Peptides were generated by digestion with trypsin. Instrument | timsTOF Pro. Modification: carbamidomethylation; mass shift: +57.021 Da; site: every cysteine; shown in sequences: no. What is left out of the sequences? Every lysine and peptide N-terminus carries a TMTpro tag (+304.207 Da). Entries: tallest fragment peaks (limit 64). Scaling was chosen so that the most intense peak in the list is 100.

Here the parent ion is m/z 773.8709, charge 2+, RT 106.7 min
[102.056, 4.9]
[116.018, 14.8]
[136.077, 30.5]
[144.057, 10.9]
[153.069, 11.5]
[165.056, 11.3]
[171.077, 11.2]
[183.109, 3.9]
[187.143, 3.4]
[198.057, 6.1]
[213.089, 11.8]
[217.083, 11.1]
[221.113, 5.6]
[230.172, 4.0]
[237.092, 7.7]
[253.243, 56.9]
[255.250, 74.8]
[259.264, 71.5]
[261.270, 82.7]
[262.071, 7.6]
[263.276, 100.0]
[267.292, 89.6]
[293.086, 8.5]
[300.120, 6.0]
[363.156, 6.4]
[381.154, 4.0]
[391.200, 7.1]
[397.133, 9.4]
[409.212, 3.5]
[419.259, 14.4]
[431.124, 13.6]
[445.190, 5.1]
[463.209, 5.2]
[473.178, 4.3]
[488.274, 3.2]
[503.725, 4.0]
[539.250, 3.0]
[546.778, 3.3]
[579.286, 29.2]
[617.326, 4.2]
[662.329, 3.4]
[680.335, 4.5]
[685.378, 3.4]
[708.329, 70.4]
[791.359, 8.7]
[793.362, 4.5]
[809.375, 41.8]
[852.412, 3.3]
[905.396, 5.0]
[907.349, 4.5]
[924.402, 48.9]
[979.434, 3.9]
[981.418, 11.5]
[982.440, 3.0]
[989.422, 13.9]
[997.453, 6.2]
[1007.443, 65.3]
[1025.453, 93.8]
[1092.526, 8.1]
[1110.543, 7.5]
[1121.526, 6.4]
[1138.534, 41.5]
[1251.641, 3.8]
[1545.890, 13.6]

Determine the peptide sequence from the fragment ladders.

The precursor appears at m/z 773.8709 with charge 2+; its neutral mass is 1545.727 Da.

b ladder, read from the N-terminal end, beginning with a proton (1.007):
b1 419.259: +418.252 = N with the terminal +304.21
b2 579.286: +160.027 = C(+57.02)
b3 708.329: +129.043 = E
b4 809.375: +101.046 = T
b5 924.402: +115.027 = D
b6 1025.453: +101.051 = T
b7 1138.534: +113.081 = L/I
From the end of the b ladder to the whole peptide (MH+, less water): 390.19 = unidentified residues

That gives NCETDTL<390.19>; these steps do not settle the rest. Leu and Ile weigh the same, so both are written L.

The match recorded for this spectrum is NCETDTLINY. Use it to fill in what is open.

390.19 Da is INY, whose residues add up to 390.190.
Peptide mass: 1545.731 Da (calculated).

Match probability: 99%
Fragment matches: y3 (409.212), b1 (419.259), b2 (579.286), b3 (708.329), b4 (809.375), b5 (924.402), b6 (1025.453), b7 (1138.534), y3-H2O (391.200), b4-H2O (791.359), b6-H2O (1007.443), a3 (680.335), a6 (997.453), a7 (1110.543), immonium E (102.056), immonium Y (136.077)